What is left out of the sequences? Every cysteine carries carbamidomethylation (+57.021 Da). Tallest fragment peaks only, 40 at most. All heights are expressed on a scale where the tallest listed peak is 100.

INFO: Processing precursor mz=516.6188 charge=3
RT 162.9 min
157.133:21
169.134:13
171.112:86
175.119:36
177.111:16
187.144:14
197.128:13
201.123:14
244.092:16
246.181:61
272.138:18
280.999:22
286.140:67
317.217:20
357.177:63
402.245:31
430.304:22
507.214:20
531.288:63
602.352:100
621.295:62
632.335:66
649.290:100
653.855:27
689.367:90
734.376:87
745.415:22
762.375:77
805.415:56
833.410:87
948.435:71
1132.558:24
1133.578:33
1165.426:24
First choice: GLAGADAALALGDLAVK with a sodium ion in place of a proton (+21.982 Da); the site is not settled
Reliability: 90%
Lower-ranked matches: none in contention
Source protein: Cytosol aminopeptidase (pepA, O68822)
Identified fragments: y2 (246.181), y3 (317.217), y4 (430.304), y6 (602.352), y14^2+ (653.855), y15^2+ (689.367), b2 (171.112), b6 (507.214), b8 (649.290), b9 (762.375), b10 (833.410), a8 (621.295), a9 (734.376), a10 (805.415), int. LGD (286.140), int. ALGD (357.177)

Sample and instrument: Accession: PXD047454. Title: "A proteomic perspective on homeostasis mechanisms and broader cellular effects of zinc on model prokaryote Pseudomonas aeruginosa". The sample material stems from Pseudomonas aeruginosa PAO1. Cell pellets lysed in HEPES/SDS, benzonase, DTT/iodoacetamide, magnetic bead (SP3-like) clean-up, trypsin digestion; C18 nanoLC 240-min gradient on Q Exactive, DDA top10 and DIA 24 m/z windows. Recorded for this sample: material: cells; medium: M9 minimal medium; time: 16 h (mid-log phase). The digest was prepared with trypsin. Tandem mass spectra were obtained on Q Exactive.